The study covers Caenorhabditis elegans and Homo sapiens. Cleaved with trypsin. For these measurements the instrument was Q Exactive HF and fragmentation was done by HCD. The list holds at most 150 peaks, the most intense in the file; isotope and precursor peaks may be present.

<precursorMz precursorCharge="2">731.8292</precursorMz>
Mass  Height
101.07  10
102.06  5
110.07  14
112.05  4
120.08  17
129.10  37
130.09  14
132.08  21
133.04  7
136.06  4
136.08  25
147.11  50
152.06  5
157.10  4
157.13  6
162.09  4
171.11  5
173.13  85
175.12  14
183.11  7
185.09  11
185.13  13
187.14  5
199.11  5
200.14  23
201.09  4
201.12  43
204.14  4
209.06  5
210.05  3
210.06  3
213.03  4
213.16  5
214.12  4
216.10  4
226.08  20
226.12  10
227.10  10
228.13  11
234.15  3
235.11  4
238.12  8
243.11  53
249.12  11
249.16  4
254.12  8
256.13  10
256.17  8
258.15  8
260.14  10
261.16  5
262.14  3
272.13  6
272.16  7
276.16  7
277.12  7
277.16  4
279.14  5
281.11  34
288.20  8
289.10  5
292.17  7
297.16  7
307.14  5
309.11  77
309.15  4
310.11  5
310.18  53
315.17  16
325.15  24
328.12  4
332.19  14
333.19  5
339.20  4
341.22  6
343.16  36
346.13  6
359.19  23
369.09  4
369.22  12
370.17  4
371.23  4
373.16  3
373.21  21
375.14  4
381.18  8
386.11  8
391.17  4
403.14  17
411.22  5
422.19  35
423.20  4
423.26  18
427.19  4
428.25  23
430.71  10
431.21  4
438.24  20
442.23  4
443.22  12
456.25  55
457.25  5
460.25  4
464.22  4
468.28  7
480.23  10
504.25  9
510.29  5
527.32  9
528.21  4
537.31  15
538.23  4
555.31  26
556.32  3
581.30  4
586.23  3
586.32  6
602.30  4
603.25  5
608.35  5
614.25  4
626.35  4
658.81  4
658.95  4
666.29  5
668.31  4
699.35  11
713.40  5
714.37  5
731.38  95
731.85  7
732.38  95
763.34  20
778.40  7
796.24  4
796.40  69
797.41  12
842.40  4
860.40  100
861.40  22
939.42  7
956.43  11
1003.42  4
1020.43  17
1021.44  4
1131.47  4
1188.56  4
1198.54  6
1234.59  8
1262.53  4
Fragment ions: y1 +K 147.11 | y2 +W 333.19 | y3 +M(ox) 480.23 | y5 +GE 666.29 | y6 +P 763.34 | y7 +P 860.40 | y7(2+) 430.71 | y8 +C(cam) 1020.43 | y10 +NQ 1262.53 | b2 +TV 201.12 | b3 +N 315.17 | b4 +Q 443.22 | b5 +C(cam) 603.25 | y1-18 129.10 | y1-17 130.09 | y6-64 699.35 | y7-64 796.40 | y7-17(2+) 422.19 | y8-64 956.43 | y9-17 1131.47 | b2-18 183.11 | b3-18 297.16 | b5-17 586.23 | a2 173.13 | internal PPGE 381.18 | internal NQC(cam) 403.14 | internal PPGEM(ox) 528.21 | imm Q 101.07 | imm E 102.06 | imm C(cam) 133.04 | y7(2+) 13C 431.21 | y7-64 13C 797.41 | y7 13C 861.40 | y8 13C 1021.44
Rank 1: TVNQC(cam)PPGEM(ox)WK
Certainty: very strong, 99%
PTMs: carbamidomethylation on C5 and oxidation on M10 | Calculated mass: 1461.6381 Da | Precursor mass error: +3.9 ppm | Explained intensity: 34% | Bond coverage: 9 of 11 | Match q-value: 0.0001 | Species: Caenorhabditis elegans | Measured neutral mass: 1461.644 Da | Order not fixed by the main ion series: T1-V2, G8-E9